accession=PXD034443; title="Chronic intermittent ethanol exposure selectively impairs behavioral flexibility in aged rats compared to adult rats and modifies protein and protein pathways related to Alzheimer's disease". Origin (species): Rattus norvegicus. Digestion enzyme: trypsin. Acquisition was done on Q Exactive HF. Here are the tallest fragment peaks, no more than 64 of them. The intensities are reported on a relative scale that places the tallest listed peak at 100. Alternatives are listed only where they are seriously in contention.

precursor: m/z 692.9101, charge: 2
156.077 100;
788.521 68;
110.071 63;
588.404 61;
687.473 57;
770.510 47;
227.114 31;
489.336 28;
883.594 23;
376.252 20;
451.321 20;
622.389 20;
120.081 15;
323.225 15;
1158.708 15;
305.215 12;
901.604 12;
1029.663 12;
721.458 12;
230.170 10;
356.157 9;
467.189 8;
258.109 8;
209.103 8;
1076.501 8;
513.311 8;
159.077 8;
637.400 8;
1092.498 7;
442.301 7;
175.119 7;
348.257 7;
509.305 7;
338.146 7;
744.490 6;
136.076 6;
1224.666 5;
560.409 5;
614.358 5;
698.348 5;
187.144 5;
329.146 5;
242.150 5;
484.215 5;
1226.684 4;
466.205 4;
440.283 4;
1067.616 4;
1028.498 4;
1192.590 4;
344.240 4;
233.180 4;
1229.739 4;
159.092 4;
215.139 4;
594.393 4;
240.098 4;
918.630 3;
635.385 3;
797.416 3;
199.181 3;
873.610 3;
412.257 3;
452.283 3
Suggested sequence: [TMTpro]-ALVVTIQEAH (confidence 99%)
PTMs: a TMTpro tag on the N-terminus | Formula: C56[13C]7H106N14[15N]2O18 | Error: +0.7 ppm | Backbone bonds with an ion: 9 of 9 | Protein's organism: Rattus norvegicus | Precursor neutral mass: 1383.806 Da
Fragment ions:
156.077 100 <y1>;
788.521 68 <b5>;
110.071 63 <imm H>;
588.404 61 <b3>;
687.473 57 <b4>;
770.510 47 <b5-H2O>;
227.114 31 <y2>;
489.336 28 <b2>;
883.594 23 <b6-H2O>;
376.252 20 <b1>;
451.321 20 <none>;
622.389 20 <none>;
120.081 15 <none>;
323.225 15 <none>;
1158.708 15 <b8>;
305.215 12 <whole tag>;
901.604 12 <b6>;
1029.663 12 <b7>;
721.458 12 <none>;
230.170 10 <none>;
356.157 9 <y3>;
467.189 8 <y4-NH3>;
258.109 8 <int QE>;
209.103 8 <y2-H2O>;
1076.501 8 <none>;
513.311 8 <none>;
159.077 8 <none>;
637.400 8 <none>;
1092.498 7 <none>;
442.301 7 <none>;
175.119 7 <none>;
348.257 7 <a1>;
509.305 7 <none>;
338.146 7 <y3-H2O>;
744.490 6 <none>;
136.076 6 <none>;
1224.666 5 <none>;
560.409 5 <a3>;
614.358 5 <none>;
698.348 5 <y6>;
187.144 5 <int TI-CO>;
329.146 5 <int QEA>;
242.150 5 <int IQ>;
484.215 5 <y4>;
1226.684 4 <none>;
466.205 4 <y4-H2O>;
440.283 4 <none>;
1067.616 4 <none>;
1028.498 4 <none>;
1192.590 4 <none>;
344.240 4 <none>;
233.180 4 <none>;
1229.739 4 <b9>;
159.092 4 <none>;
215.139 4 <int TI>;
594.393 4 <none>;
240.098 4 <int QE-H2O>;
918.630 3 <none>;
635.385 3 <none>;
797.416 3 <y7>;
199.181 3 <none>;
873.610 3 <a6>;
412.257 3 <none>;
452.283 3 <none>